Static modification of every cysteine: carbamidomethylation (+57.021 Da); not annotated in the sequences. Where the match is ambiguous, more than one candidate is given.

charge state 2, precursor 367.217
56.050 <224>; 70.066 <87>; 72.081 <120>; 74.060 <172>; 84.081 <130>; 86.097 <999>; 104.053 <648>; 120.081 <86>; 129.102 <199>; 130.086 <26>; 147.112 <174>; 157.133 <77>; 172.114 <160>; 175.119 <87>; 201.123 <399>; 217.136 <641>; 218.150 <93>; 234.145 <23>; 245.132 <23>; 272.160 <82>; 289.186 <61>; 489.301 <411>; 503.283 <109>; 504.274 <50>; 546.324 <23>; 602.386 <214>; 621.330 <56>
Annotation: 86.097 (imm(L/I)), 104.053 (imm(M)), 217.136 (a2), 489.301 (y5), 201.123 (y2-NH3), 602.386 (y6), 129.102 (y1-H2O), 147.112 (y1), 84.081 (imm(K-NH3)), 218.150 (y2), 272.160 (y3-NH3), 289.186 (y3), 130.086 (y1-NH3), 245.132 (b2)
Best match: MLSLAAK, probability 0.99
Elemental formula: C32H60N8O9S | Calculated mass: 732.4204 Da | Bonds covered: 5 of 6 | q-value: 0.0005 | From protein: Uncharacterized protein (PP_3705, Q88GL6) | Residues: 382-388

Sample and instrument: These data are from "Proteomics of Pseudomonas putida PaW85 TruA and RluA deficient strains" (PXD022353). The origin of the sample is Pseudomonas putida KT2440. Sample conditions: strain: PaW85 (KT2440 isogenic); material: whole cells; genotype: wild type; medium: M9 glucose + casamino acids; time: mid-log phase. The sample was digested using trypsin. Note that the instrument was LTQ Orbitrap XL.